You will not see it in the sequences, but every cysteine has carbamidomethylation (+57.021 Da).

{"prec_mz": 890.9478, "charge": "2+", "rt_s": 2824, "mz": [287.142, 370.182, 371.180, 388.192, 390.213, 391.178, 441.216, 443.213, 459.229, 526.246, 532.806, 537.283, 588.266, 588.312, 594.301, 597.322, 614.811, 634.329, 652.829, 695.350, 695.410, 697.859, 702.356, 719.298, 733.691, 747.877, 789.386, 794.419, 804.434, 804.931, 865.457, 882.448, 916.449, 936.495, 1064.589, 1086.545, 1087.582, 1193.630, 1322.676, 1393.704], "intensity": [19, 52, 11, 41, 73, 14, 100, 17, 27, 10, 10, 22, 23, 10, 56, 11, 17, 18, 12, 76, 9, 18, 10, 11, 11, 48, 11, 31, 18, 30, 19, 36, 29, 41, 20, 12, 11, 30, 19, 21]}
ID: [+42.0106]-MLTAEEKAAVTGFWGK [confident, 99%]
Formula: C81H125N19O24S
Error: -3.1 ppm
Intensity explained: 86%
Bonds covered: 14 of 15
Precursor neutral mass: 1779.881 Da
Assigned peaks: 441.216 (b4-H2O), 695.350 (y6), 390.213 (y3), 594.301 (y5), 370.182 (b3-H2O), 747.877 (y14++), 936.495 (y9), 388.192 (b3), 882.448 (precursor-NH3++), 794.419 (y7), 804.931 (y15++ iso1), 1193.630 (y11), 916.449 (b8), 459.229 (b4), 588.266 (b5), 537.283 (y4), 1393.704 (y13), 1064.589 (y10), 1322.676 (y12), 287.142 (b2), 865.457 (y8), 804.434 (y15++), 391.178 (int GFW), 1086.545 (b10), 652.829 (y12-H2O++), 597.322 (y11++), 789.386 (b14++), 532.806 (y10++), 588.312 (y11-H2O++)

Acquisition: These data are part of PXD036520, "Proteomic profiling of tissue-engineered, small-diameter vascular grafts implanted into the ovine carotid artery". This sample is of Ovis aries origin. Protease for the digest: trypsin. Acquired on timsTOF Pro.